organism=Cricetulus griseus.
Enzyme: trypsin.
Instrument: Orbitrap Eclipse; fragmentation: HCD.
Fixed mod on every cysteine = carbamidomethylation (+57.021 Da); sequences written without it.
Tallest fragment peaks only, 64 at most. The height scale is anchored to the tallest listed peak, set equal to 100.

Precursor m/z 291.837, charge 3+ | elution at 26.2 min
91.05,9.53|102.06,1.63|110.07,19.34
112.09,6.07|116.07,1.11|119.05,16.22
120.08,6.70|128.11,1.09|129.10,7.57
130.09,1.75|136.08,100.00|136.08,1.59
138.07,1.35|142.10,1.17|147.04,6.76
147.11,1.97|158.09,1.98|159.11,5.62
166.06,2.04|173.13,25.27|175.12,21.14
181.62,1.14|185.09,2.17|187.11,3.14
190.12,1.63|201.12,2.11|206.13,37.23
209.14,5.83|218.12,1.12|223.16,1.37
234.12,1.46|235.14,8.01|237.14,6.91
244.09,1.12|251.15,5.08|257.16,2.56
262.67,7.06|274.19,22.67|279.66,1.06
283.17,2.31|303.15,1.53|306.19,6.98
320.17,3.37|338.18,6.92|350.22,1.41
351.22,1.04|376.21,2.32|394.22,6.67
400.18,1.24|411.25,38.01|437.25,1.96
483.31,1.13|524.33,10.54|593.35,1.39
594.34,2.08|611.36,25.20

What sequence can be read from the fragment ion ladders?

The precursor, m/z 291.837 with charge state 3+, has neutral mass 872.489 Da.

y series, reading in from the C-terminus, initial value water plus a proton (19.018):
y1 175.12: +156.10 = R
y2 274.19: +99.07 = V
y3 411.25: +137.06 = H
y4 524.33: +113.08 = L/I
y5 611.36: +87.03 = S
Delta (MH+ - last y): 262.14 = a gap that fits V + Y (order open)

Together the steps give <262.14>SLHVR, with each open stretch written as its mass. Each L may be isoleucine.

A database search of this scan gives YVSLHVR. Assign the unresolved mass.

262.14: YV, 262.132 by calculation
Its calculated mass is 872.487 Da, and the precursor gives 872.489.

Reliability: 99%
Assigned peaks:
* 136.08 = imm. Y
* 411.25 = y3+
* 206.13 = y3++
* 173.13 = SL-CO internal
* 611.36 = y5+
* 274.19 = y2+
* 175.12 = y1+
* 110.07 = imm. H
* 524.33 = y4+
* 235.14 = a2+
* 262.67 = y4++
* 306.19 = y5++
* 338.18 = SLH internal
* 237.14 = HV internal
* 394.22 = y3-NH3+
* 112.09 = imm. R-NH3
* 209.14 = HV-CO internal
* 159.11 = VS-CO internal
* 251.15 = LH internal
* 320.17 = SLH-H2O internal
* 187.11 = VS internal
* 257.16 = y2-NH3+
* 201.12 = SL internal
* 594.34 = y5-NH3+
* 158.09 = y1-NH3+
* 437.25 = p++
* 350.22 = LHV internal
* 593.35 = y5-H2O+
* 223.16 = LH-CO internal